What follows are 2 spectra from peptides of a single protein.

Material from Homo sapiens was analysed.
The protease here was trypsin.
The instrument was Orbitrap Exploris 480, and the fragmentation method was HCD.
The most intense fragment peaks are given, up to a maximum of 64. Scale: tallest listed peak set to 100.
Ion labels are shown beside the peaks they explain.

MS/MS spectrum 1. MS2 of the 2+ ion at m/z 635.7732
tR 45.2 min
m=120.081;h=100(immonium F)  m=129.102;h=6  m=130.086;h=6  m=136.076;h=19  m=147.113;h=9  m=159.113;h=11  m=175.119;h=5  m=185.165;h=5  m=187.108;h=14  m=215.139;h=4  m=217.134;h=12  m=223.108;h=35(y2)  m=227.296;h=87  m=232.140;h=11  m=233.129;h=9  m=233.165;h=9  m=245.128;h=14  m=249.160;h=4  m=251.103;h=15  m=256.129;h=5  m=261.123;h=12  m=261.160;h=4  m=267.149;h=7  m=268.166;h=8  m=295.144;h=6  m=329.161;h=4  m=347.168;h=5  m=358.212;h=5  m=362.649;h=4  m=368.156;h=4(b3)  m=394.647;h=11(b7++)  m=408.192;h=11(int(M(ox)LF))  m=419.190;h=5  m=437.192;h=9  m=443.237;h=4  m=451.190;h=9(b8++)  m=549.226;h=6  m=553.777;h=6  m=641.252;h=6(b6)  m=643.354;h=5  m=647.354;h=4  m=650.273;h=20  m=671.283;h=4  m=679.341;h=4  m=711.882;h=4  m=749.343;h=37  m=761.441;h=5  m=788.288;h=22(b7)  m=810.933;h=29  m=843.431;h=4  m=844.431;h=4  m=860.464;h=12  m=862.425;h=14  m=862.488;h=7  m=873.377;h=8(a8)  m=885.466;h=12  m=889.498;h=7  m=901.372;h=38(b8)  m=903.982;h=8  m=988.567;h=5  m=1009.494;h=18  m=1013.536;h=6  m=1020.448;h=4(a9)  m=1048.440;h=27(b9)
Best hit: TEHGSEM(ox)LFFG [99%]

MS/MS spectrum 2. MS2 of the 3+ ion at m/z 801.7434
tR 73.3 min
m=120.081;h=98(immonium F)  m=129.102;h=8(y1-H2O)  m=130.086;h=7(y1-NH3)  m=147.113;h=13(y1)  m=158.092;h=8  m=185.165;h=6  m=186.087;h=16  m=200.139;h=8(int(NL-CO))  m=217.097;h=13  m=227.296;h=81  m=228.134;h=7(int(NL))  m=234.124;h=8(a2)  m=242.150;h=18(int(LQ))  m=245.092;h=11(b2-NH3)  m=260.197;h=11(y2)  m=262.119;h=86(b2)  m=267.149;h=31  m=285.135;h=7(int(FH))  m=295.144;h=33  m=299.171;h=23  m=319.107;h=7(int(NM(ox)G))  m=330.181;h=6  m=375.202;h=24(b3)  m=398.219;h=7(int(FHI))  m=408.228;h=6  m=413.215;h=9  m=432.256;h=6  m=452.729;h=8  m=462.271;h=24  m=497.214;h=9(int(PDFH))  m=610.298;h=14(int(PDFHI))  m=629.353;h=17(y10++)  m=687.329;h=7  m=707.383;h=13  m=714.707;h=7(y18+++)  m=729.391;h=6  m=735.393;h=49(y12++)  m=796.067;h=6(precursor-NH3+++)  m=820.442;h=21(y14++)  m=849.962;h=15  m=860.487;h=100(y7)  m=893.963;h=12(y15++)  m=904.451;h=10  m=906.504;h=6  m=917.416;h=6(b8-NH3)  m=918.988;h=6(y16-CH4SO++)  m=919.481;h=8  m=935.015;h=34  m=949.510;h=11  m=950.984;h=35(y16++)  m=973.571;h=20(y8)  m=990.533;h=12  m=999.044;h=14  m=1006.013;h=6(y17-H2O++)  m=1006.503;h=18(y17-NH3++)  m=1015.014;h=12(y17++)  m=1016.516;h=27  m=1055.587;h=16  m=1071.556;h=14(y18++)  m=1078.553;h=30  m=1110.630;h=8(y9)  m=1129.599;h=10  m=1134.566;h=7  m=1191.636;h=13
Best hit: FNLQNM(ox)GLPDFHIPENLFLK [99%]

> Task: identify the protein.
Apolipoprotein B-100 (APOB, P04114).